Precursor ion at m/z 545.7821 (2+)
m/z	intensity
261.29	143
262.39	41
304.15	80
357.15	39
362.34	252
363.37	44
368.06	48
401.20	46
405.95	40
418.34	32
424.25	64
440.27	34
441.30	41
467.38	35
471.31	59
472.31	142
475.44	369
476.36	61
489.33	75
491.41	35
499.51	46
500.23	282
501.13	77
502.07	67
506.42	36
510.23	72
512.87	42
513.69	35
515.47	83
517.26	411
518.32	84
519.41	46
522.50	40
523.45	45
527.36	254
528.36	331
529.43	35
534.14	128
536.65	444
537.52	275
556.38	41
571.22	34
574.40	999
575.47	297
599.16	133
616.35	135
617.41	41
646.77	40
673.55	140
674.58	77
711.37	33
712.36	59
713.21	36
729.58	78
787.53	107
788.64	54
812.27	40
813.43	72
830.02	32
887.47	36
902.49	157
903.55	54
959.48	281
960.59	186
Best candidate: MGDNVVLTGGK
Chance of being right: 0.99
Mods: none
Formula: C45H79N13O16S
Monoisotopic mass: 1089.5488 Da
Mass error: +0.7 ppm
Matched intensity: 68%
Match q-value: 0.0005
Protein: Pyruvate kinase (SAMN02745229_03024, A0A1M6ASV9)
Location: 444-454
Observed mass: 1089.550 Da
Residues whose order the peaks leave open: G10-K11
Assignments: {"261.29": "y3", "304.15": "b3", "362.34": "y4", "363.37": "y4 isotope", "401.20": "b4-NH3", "418.34": "b4", "475.44": "y5", "476.36": "y5 isotope", "500.23": "b5-NH3", "501.13": "b5-NH3 isotope", "517.26": "b5", "518.32": "b5 isotope", "536.65": "parent-H2O++", "556.38": "y6-H2O", "574.40": "y6", "575.47": "y6 isotope", "616.35": "b6", "617.41": "b6 isotope", "673.55": "y7", "674.58": "y7 isotope", "711.37": "b7-H2O", "712.36": "b7-NH3", "713.21": "b7-NH3 isotope", "729.58": "b7", "787.53": "y8", "788.64": "y8 isotope", "813.43": "b8-NH3", "887.47": "b9", "902.49": "y9", "903.55": "y9 isotope", "959.48": "y10", "960.59": "y10 isotope"}

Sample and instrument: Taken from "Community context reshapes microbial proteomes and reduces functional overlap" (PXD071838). Proteolysis was carried out with trypsin. Fragmentation used: CID. Fragment m/z values are accurate only to about 0.5.